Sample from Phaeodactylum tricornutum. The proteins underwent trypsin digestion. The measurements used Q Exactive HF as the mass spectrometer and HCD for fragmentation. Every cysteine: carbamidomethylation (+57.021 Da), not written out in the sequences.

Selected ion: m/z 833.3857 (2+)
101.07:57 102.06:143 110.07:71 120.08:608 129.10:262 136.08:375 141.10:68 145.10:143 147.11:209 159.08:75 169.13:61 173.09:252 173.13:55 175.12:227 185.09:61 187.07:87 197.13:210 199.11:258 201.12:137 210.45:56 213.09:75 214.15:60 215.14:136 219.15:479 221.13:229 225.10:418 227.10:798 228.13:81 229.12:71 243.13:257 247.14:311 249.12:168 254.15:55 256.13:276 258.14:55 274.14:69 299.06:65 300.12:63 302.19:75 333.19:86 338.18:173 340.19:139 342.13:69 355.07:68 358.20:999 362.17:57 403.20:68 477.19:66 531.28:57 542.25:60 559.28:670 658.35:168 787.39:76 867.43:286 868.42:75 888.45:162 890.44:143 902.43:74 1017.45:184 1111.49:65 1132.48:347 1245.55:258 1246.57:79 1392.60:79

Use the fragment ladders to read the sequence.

The precursor appears at m/z 833.3857 with charge 2+; its neutral mass is 1664.757 Da.

Stepping through the y ions from the C-terminus, beginning from water plus a proton (19.018):
y1 175.12: +156.10 = R
y3 333.19: +158.07 = a gap consistent with A + S, or G + T
y5 559.28: +226.09 = a gap consistent with E + P
y6 658.35: +99.07 = V
y7 787.39: +129.04 = E
y8 902.43: +115.04 = D
y9 1017.45: +115.02 = D
y10 1132.48: +115.03 = D
y11 1245.55: +113.07 = L/I
y12 1392.60: +147.05 = F
The gap from the last y ion to the whole peptide (MH+) is 273.16, which corresponds to a gap, not read here

Here is the b series, read from the N-terminus and starting from a proton (1.007):
b2 173.09: +172.08 = a gap consistent with A + T
b3 274.14: +101.05 = T

That gives <172.08>TFLDDDEV<226.09><158.07>R; these steps do not settle the rest. L = Leu or Ile.

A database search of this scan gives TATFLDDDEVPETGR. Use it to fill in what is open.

172.08 = TA (calculated 172.085)
226.09 = PE (calculated 226.095)
158.07 = TG (calculated 158.069)
The whole peptide comes to 1664.753 Da, against 1664.757 measured.

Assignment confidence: 99%
Annotated peaks: 102.06 is immonium E | 120.08 is immonium F | 145.10 is a2 | 173.09 is b2 | 175.12 is y1 | 256.13 is b3-H2O | 274.14 is b3 | 333.19 is y3 | 403.20 is b4-H2O | 542.25 is y5-NH3 | 559.28 is y5 | 658.35 is y6 | 787.39 is y7 | 902.43 is y8 | 1017.45 is y9 | 1132.48 is y10 | 1245.55 is y11 | 1392.60 is y12